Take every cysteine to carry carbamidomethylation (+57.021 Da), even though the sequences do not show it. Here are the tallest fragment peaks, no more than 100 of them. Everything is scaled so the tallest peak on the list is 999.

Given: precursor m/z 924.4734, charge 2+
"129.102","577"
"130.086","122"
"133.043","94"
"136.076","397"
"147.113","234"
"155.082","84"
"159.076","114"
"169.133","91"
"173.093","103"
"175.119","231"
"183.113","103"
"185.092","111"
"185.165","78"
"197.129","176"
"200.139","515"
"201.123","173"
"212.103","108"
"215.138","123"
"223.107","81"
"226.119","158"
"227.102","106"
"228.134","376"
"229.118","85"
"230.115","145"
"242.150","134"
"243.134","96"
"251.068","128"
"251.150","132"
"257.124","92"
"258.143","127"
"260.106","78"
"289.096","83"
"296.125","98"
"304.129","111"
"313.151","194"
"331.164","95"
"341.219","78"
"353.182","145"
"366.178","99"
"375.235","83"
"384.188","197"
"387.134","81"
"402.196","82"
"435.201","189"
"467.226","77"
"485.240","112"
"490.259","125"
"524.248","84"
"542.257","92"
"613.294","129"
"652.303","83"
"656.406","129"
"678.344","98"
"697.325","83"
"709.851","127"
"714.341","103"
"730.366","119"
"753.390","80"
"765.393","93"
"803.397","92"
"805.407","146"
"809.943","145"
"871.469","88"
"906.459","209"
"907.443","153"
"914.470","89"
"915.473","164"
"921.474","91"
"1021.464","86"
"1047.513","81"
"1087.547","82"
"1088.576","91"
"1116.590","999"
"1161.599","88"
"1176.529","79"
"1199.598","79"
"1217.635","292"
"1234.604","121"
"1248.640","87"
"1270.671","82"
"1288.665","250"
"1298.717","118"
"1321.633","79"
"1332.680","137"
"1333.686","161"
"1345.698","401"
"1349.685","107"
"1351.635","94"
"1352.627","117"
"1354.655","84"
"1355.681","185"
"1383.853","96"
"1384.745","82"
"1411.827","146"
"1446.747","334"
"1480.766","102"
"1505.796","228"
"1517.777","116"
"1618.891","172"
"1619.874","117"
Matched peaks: y1 (175.119); y3 (375.235); y4 (490.259); y7 (805.407); y8 (906.459); y10 (1116.590); y11 (1217.635); y12 (1288.665); y13 (1345.698); y14 (1446.747); y15 (1517.777); b2 (159.076); b3 (230.115); b4 (331.164); b5 (402.196); y12-H2O (1270.671); b3-H2O (212.103); b4-H2O (313.151); b5-H2O (384.188); b6-H2O (485.240); b7-H2O (542.257); b8-H2O (613.294); b9-H2O (714.341); precursor-H2O²⁺ (915.473)
Assignment: SAATATGATPLTSLDDLSR - 0.99
Mods: none; Formula: C76H130N22O31; Precursor error: +2.7 ppm; Matched intensity: 33%; Cleavages seen: 13 of 18; From protein: Large proline-rich protein BAG6 (PMEA_00010947, A0AAU9VM23); Position in protein: 1114-1132; Measured neutral mass: 1846.932 Da; Residues the ladder does not order: S1-A2, P10-L11, S13-D15, L17-S18

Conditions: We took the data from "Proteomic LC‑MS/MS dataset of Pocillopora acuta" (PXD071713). The sample was taken from Pocillopora acuta. Sample conditions: material: whole larvae (pool of 10); time: planula larva. The proteins underwent trypsin digestion. Which instrument and fragmentation? Q Exactive HF and HCD.